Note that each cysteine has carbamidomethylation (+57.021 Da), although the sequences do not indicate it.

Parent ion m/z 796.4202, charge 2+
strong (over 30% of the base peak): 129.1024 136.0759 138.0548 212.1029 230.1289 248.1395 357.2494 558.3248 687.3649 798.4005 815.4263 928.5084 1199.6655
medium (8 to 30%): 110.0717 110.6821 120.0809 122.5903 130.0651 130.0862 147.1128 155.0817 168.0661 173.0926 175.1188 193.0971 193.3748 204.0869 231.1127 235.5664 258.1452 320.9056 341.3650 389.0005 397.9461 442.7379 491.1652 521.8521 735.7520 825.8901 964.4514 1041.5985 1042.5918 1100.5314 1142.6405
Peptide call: ATGYGTLIQEGGSPIK (confidence 0.99)
PTMs: none | Formula: C70H114N18O24 | Precursor mass error: +0.3 ppm | Matched intensity: 52% | Bonds covered: 10 of 15 | From protein: Succinyl-CoA:3-ketoacid-coenzyme A transferase (oxct1a, A0A8C4H571) | Protein's organism: Dicentrarchus labrax | Measured neutral mass: 1590.826 Da | Peptide ends: one end was not made by the enzyme
Peak assignments: {"y1-H2O": 129.1024, "y1-NH3": 130.0862, "immonium Y": 136.0759, "y1": 147.1128, "b2-H2O": 155.0817, "b2": 173.0926, "b3-H2O": 212.1029, "y3": 357.2494, "y6": 558.3248, "y7": 687.3649, "y8-NH3": 798.4005, "y8": 815.4263, "y9": 928.5084, "y10": 1041.5985, "y11": 1142.6405, "y12": 1199.6655}

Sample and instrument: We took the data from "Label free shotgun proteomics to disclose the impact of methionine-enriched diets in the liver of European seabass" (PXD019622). Sampled organism(s): Dicentrarchus labrax. Experimental condition: material: liver; time: 85 days of feeding. The digest was prepared with trypsin. MS/MS acquired on Q Exactive.